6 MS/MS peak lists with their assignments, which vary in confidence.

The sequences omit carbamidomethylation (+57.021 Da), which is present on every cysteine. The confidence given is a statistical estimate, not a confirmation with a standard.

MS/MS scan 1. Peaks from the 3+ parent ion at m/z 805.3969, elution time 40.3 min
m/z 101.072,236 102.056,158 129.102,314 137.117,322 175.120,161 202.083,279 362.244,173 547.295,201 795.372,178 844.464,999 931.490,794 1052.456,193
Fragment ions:
m/z 844.464: y8
m/z 931.490: y9
m/z 137.117: y1-H2O
m/z 202.083: b2
m/z 101.072: imm. Q
m/z 547.295: y5
m/z 102.056: imm. E
Likeliest peptide: NSESESNK(+8.01)VAAETQSPSLFGSTK(+8.01) (60%); alternatively something else (40%)

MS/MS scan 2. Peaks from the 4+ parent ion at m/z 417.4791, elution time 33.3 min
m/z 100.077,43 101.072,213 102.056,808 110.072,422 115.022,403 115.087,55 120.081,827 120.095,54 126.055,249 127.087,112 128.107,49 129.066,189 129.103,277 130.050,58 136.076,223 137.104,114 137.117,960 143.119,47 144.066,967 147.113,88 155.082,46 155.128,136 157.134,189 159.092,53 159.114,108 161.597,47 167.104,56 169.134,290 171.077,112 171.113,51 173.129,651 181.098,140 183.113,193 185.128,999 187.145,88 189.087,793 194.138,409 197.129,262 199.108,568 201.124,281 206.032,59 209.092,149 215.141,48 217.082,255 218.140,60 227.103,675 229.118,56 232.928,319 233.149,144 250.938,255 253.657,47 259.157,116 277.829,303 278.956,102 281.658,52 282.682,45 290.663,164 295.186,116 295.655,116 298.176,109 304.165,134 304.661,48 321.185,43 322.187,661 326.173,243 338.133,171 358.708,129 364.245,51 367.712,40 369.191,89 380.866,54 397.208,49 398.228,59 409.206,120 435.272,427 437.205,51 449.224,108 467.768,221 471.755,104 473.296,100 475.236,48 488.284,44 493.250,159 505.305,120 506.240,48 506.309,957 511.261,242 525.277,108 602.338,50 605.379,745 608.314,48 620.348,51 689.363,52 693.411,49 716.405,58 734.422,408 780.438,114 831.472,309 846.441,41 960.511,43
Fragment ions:
m/z 185.128: y1
m/z 506.309: y4
m/z 102.056: imm. E
m/z 189.087: a2
m/z 605.379: y5
m/z 322.187: y2
m/z 435.272: y3
m/z 110.072: imm. H
m/z 734.422: y6
m/z 831.472: y7
m/z 277.829: y7^3
m/z 217.082: b2
m/z 326.173: PVE internal
m/z 511.261: b5
m/z 493.250: b5-H2O
m/z 358.708: y6-H2O^2
m/z 295.655: b6-H2O^2
m/z 295.186: TGK(+8.01) internal
m/z 298.176: TPV internal
m/z 471.755: y8-H2O^2
m/z 218.140: y3^2
m/z 716.405: y6-H2O
m/z 397.208: PEVA internal
m/z 304.661: b6^2
m/z 608.314: b6
m/z 253.657: y4^2
m/z 161.597: y2^2
m/z 960.511: y8
m/z 367.712: y6^2
Likeliest peptide: DTGK(+8.01)TPVEPEVAIHR(+10.01) (99%)
Precursor error: +4.1 ppm; Matched intensity: 41%; Source protein: Small ribosomal subunit protein uS10 (RPS20, P60866); Residues the ladder does not order: D1-T2, G3-T5

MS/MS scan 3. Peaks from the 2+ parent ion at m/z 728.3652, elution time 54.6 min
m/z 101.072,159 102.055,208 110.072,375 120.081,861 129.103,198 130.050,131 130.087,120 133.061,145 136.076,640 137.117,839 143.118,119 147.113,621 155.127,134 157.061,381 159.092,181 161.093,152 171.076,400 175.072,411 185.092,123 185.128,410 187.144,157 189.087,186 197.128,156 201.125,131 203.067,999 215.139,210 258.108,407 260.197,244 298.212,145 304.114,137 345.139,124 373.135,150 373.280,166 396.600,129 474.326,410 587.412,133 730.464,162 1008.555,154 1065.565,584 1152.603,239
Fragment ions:
m/z 203.067: b2
m/z 136.076: imm. Y
m/z 147.113: y1
m/z 1065.565: y9
m/z 175.072: a2
m/z 474.326: y4
m/z 171.076: TS-H2O internal
m/z 260.197: y2
m/z 1152.603: y10
m/z 215.139: IT internal
m/z 129.103: y1-H2O
m/z 189.087: TS internal
m/z 373.280: y3
m/z 730.464: y6
m/z 187.144: IT-CO internal
m/z 197.128: IT-H2O internal
m/z 1008.555: y8
m/z 161.093: TS-CO internal
m/z 373.135: b4-H2O
m/z 304.114: b3
m/z 587.412: y5
m/z 130.087: y1-NH3
Likeliest peptide: SDTSGDYE(+14.02)ITLLK (85%); alternatively something else (15%)
Precursor error: +1.2 ppm; Matched intensity: 57%; Source protein: Annexin A3 (ANXA3, P12429); Residues the ladder does not order: S1-D2, D6-Y7

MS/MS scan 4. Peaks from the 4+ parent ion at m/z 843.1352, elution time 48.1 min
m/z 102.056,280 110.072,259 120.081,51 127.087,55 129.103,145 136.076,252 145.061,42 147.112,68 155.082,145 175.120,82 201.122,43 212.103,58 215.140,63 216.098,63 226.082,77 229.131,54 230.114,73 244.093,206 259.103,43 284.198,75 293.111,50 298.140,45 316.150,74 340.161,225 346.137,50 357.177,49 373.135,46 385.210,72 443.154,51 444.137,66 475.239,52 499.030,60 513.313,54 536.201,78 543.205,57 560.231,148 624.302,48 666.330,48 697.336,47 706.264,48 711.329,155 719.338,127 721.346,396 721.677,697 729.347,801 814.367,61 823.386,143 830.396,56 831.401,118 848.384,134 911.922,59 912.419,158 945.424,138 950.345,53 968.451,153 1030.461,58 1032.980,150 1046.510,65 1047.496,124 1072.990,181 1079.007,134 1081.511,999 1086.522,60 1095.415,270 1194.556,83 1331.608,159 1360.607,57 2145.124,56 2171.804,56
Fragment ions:
m/z 1081.511: y20^2
m/z 721.677: y20^3 13C
m/z 721.346: y20^3
m/z 102.056: imm. E
m/z 1095.415: b10
m/z 110.072: imm. H
m/z 136.076: imm. Y
m/z 340.161: PGGQ internal
m/z 244.093: EN internal
m/z 1072.990: y20-NH3^2
m/z 1331.608: y12
m/z 711.329: y7
m/z 1032.980: y19^2
m/z 560.231: b6
m/z 129.103: y1-H2O
m/z 155.082: PG internal
m/z 848.384: y8
m/z 1047.496: y10
m/z 1194.556: y11
m/z 536.201: YENE internal
m/z 226.082: EN-H2O internal
m/z 147.112: y1
m/z 444.137: b5-NH3
m/z 216.098: TN internal
m/z 911.922: y16^2
m/z 212.103: PGG internal
m/z 1030.461: y10-NH3
m/z 543.205: b6-NH3
m/z 830.396: y15^2
m/z 127.087: PG-CO internal
m/z 120.081: imm. F
m/z 443.154: b5-H2O
m/z 346.137: b4
m/z 293.111: YE internal
m/z 357.177: NEI internal
m/z 624.302: y6
m/z 706.264: b7-NH3
m/z 373.135: ENE internal
m/z 259.103: b3
m/z 145.061: b2
Likeliest peptide: SGNSDVYENEIPGGQYTNLHFQAHSM(+31.99)GLGSK (85%); alternatively something else (15%)
Precursor error: +3.3 ppm; Matched intensity: 67%; Source protein: Pyruvate carboxylase, mitochondrial (PC, P11498); Residues the ladder does not order: S1-G2, D5-V6, Y7-E10, G13-Q15, T17-L19, Q22-A23, M26-S30

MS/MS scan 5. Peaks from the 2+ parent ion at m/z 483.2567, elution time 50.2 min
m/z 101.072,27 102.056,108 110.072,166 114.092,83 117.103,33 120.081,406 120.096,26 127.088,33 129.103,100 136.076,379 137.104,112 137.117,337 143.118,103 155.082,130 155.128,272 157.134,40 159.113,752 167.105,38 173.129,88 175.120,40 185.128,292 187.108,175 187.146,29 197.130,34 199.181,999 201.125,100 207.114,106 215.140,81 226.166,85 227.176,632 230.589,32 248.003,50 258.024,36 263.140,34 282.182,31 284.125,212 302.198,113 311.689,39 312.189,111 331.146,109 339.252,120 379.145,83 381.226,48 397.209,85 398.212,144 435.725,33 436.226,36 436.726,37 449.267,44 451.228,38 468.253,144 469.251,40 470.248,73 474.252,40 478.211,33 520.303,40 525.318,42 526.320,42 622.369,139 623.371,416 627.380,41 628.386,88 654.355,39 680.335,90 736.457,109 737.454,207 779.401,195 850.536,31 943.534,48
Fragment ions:
m/z 159.113: a2
m/z 120.081: imm. F
m/z 137.117: y1-H2O
m/z 155.128: y1
m/z 779.401: y6
m/z 187.108: b2
m/z 302.198: y2
m/z 331.146: VCA internal
m/z 680.335: y5
m/z 379.145: CAF internal
m/z 449.267: y3
m/z 474.252: parent-H2O^2
m/z 520.303: y4
m/z 478.211: VCAF internal
Likeliest peptide: SVVCAFFK(+8.01) (90%)
Precursor error: +5.9 ppm; Matched intensity: 30%; Source protein: Zinc finger CCCH domain-containing protein 15 (ZC3H15, Q8WU90); Residues the ladder does not order: S1-V2

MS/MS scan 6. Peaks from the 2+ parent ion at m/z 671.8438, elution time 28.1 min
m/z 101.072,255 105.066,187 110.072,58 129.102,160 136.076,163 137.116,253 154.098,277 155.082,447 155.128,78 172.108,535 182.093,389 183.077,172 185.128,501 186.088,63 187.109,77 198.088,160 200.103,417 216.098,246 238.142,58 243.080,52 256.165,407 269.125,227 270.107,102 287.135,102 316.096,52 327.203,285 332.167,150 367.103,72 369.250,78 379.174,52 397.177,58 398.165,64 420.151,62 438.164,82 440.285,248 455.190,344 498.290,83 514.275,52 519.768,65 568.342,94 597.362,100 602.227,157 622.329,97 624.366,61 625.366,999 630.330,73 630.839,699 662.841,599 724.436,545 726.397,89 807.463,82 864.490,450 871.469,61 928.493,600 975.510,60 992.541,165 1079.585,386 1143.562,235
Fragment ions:
m/z 625.366: y6
m/z 928.493: y9
m/z 662.841: parent-H2O^2
m/z 724.436: y7
m/z 172.108: a2
m/z 185.128: y1
m/z 864.490: y9-CH4SO
m/z 200.103: b2
m/z 256.165: y2
m/z 182.093: b2-H2O
m/z 1079.585: y11-CH4SO
m/z 455.190: b5-NH3
m/z 327.203: y3
m/z 101.072: a1
m/z 440.285: y4
m/z 216.098: SQ internal
m/z 269.125: b3-H2O
m/z 183.077: b2-NH3
m/z 198.088: SQ-H2O internal
m/z 602.227: b6-NH3
m/z 287.135: b3
m/z 270.107: b3-NH3
m/z 568.342: y5
m/z 398.165: b4-NH3
m/z 186.088: QG internal
m/z 871.469: y8
Likeliest peptide: QASQGM(+15.99)VGQLAAR(+10.01) (99%)
Precursor error: +2.4 ppm; Matched intensity: 66%; Source protein: RuvB-like 2 (RUVBL2, Q9Y230); Residues the ladder does not order: Q1-A2

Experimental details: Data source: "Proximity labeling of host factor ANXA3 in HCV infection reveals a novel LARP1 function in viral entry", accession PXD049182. Sample conditions: organism: Homo sapiens; hepatitis C virus; strain: Huh7.5; material: cell lysate streptavidin pull-down; extract: biotinylated proteins, streptavidin enrichment, in-gel trypsin digest. Digest: trypsin. The instrument was Q Exactive, and the fragmentation method was HCD.